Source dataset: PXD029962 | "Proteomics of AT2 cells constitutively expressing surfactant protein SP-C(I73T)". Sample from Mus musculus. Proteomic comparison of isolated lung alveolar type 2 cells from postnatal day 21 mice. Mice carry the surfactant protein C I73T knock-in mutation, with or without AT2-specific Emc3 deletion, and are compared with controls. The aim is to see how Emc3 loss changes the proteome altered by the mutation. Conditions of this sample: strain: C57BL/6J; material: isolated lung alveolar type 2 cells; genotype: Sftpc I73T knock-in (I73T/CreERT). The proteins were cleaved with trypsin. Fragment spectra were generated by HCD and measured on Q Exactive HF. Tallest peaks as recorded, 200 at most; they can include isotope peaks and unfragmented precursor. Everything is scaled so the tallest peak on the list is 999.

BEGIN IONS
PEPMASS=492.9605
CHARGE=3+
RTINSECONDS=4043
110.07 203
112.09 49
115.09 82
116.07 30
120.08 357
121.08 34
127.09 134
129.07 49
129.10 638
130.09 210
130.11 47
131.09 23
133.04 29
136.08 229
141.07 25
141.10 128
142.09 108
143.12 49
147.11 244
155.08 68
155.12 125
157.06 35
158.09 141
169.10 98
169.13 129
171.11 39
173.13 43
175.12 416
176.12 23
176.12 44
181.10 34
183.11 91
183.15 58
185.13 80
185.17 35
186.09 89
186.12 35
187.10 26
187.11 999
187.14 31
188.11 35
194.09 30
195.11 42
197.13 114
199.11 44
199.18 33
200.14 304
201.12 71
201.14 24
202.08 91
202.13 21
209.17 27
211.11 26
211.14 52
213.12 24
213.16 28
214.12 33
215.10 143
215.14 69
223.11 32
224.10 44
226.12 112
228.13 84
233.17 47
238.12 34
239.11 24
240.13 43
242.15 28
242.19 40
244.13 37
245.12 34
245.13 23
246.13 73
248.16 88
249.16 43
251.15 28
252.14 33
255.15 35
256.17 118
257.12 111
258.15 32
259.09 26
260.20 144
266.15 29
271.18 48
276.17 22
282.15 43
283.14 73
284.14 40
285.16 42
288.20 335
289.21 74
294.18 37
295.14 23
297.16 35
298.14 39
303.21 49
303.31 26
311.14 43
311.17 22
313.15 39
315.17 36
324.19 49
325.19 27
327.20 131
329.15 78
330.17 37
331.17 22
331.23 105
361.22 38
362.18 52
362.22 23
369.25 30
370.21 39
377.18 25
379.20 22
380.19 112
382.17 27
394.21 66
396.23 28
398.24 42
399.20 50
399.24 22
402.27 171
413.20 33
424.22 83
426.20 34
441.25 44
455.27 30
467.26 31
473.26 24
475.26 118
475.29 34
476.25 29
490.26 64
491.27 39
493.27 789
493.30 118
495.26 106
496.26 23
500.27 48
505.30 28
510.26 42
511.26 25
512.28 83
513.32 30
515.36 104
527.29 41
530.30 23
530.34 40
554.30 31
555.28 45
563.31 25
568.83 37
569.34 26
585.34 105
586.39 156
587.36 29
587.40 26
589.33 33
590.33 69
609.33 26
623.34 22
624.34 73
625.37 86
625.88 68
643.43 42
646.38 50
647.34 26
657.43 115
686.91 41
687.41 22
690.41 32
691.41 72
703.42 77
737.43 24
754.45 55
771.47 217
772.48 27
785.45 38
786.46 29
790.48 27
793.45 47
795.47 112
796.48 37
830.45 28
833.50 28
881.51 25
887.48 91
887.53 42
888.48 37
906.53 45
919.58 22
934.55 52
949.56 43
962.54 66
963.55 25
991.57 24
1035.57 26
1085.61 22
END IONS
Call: NIIQGRPLPAELR (confidence 90%)
Modifications: none; Formula: C65H113N21O18; Calculated mass: 1475.8572 Da; Mass error: +1.6 ppm; Explained intensity: 15%; Bonds covered: 6 of 12; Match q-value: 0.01; Organism: Mus musculus; Measured neutral mass: 1475.860 Da
Fragment annotation: y1 = 175.12; y2 = 288.20; a2 = 200.14; y1-NH3 = 158.09; y7 = 795.47; y5 = 585.34; y11++ = 625.37; b2 = 228.13; y2 M+1 = 289.21; y11++ M+1 = 625.88; y8-NH3 = 934.55; b3-NH3 = 324.19; R-NH3 immonium = 112.09; y2-NH3 = 271.18; y1 M+1 = 176.12; y7++ = 398.24; y10++ = 568.83; y7 M+1 = 796.48; y10++ M+1 = 569.34; b2-NH3 = 211.11; y9-NH3 = 991.57; a2 M+1 = 201.14
Probably co-isolated: DVNAAIAAIK (2+, m/z 493.29): y1 = 147.11; b2 = 215.10; y2 = 260.20; b3 = 329.15; y3 = 331.23; y4 = 402.27; y5 = 515.36; y6 = 586.39; y7 = 657.43; y8 = 771.47